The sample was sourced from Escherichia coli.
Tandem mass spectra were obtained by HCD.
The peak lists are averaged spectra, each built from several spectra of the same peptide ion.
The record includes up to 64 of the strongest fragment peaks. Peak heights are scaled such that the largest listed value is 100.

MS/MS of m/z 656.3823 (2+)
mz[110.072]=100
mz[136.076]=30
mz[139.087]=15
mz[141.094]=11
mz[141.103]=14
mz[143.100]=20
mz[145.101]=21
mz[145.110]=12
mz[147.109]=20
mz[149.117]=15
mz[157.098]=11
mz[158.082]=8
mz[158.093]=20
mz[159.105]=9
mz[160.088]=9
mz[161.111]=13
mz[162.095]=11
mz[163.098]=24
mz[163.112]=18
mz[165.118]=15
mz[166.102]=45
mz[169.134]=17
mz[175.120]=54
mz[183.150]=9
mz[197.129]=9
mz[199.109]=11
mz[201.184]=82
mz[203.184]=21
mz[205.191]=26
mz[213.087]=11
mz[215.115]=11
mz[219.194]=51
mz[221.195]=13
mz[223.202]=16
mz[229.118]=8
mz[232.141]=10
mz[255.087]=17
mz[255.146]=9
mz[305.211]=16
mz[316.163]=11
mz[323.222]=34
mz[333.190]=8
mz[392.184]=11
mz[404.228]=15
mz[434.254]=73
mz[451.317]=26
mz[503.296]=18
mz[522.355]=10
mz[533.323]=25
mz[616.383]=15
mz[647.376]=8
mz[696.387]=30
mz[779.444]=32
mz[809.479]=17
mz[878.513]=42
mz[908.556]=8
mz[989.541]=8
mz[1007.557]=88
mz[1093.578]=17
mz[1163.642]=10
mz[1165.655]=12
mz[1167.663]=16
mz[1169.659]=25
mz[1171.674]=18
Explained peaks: 175.120 y1 +R | 232.141 y2 +G | 333.190 y3 +T | 404.228 y4 +A | 503.296 y5 +V | 616.383 y6 +I | 779.444 y7 +Y | 878.513 y8 +V | 434.254 b1 +[+304.2054]-E | 533.323 b2 +V | 696.387 b3 +Y | 809.479 b4 +I | 158.093 y1-NH3 | 215.115 y2-NH3 | 316.163 y3-NH3 | 647.376 precursor-H2O++ | 136.076 immonium Y | 305.211 whole tag
Candidates: {"[+304.2054]-EVYIVATGR": "99%"}
Modifications: an iTRAQ 8-plex tag on the N-terminus | Theoretical neutral mass: 1310.7501 Da | Matched intensity: 31% | Bond coverage: 8 of 8 | Order not shown by the fragments: none